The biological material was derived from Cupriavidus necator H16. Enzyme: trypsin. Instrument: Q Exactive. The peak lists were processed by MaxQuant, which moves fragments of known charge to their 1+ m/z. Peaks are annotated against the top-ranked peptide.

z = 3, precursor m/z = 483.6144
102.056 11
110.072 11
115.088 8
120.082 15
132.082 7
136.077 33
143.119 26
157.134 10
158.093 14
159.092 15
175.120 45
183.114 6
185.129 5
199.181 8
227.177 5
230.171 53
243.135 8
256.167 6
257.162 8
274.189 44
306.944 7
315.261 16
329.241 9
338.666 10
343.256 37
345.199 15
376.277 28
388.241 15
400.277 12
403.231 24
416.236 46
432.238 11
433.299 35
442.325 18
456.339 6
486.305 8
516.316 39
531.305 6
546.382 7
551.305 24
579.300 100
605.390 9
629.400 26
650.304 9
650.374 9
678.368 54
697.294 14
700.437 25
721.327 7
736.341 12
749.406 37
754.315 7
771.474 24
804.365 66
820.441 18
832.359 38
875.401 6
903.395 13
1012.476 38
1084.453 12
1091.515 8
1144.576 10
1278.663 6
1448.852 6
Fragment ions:
y1	175.120
y2	274.189
y3	403.231
y4	516.316
y5	629.400
y6	700.437
y7	771.474
b1	345.199
b2	416.236
b3	579.300
b4	678.368
b5	749.406
b6	820.441
y1-NH3	158.093
y2-NH3	257.162
a2	388.241
a3	551.305
a4	650.374
AL-CO internal	157.134
AL internal	185.129
LL-CO internal	199.181
LL internal	227.177
LE internal	243.135
AAL internal	256.167
imm(E)	102.056
imm(Y)	136.077
tag ion	230.171
Putative peptide: [TMT6plex]-DAYVAALLEVR, probability 0.99
Modifications: a TMT 6/10/11-plex tag on the N-terminus
Formula: C63[13C]4H110N15[15N]O19
Calculated monoisotopic mass: 1447.8238 Da
Mass error: -1.7 ppm
Order taken from the database: none